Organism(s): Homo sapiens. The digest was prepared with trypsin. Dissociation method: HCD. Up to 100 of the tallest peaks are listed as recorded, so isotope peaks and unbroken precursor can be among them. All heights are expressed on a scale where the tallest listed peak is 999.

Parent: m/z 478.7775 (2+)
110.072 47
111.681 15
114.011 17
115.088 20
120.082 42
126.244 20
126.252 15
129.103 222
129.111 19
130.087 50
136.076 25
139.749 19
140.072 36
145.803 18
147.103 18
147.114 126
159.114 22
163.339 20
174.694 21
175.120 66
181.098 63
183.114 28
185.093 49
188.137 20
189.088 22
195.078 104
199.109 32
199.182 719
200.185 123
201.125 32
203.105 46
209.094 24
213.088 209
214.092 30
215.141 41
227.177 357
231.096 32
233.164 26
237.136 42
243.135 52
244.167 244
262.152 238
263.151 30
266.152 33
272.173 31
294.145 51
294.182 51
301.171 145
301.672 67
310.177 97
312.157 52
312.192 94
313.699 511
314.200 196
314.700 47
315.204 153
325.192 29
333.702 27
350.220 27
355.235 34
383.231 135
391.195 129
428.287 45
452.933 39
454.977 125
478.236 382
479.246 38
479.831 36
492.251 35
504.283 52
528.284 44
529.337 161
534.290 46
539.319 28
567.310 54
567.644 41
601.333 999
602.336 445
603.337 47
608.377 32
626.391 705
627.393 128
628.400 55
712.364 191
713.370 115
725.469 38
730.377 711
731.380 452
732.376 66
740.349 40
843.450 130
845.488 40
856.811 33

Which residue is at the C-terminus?
R (arginine).

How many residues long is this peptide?
8 residues long.

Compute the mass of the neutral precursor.
A neutral mass of 955.540 Da follows from (m/z − 1.00728) × 2.

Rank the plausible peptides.
* IIEPIQ[Deamidated]SR (very strong, 99%)

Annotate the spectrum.
y1 175.120 | a2 199.182 | a2 isotope 200.185 | internal IE-CO 215.141 | b2 227.177 | internal IE 243.135 | y2 262.152 | y5^2+ 301.171 | y5^2+ isotope 301.672 | y3 391.195 | y4 504.283 | y5 601.333 | y5 isotope 602.336 | y5 2nd isotope 603.337 | y6-H2O 712.364 | y6-H2O isotope 713.370 | y6 730.377 | y6 isotope 731.380

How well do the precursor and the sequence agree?
The calculated m/z equals 478.7742; accordingly, the error equals +6.9 ppm.

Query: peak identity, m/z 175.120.
That peak, m/z 175.120, is y1: the last residue (R), charge 1+.